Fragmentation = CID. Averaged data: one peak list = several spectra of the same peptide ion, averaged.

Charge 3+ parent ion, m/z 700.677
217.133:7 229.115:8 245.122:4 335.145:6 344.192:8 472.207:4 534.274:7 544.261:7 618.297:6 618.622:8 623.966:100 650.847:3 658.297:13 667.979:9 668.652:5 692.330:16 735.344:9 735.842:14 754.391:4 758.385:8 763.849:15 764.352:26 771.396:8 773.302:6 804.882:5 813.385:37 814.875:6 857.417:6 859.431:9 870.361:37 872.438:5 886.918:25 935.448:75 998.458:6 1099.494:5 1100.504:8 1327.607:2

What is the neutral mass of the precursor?
The expression (m/z − 1.00728) × 3 evaluates to 2099.009 Da.

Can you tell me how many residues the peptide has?
Number of residues: 17.

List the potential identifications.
{"VMPFVEANITKPDWHC(cam)R": 0.99}

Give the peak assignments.
y2 +C(cam)R (335.145); y3 +H (472.207); y5 +DW (773.302); y6 +P (870.361); y7 +K (998.458); y8 +T (1099.494); y12^2 (763.849); y13^2 +V (813.385); y14^2 +F (886.918); y15^2 +P (935.448); y15^3 (623.966); y13-NH3^2 (804.882); int(PF-CO) (217.133); int(VE) (229.115); int(PF) (245.122); int(PFV) (344.192); int(PFVEA) (544.261); y12^2 iso1 (764.352)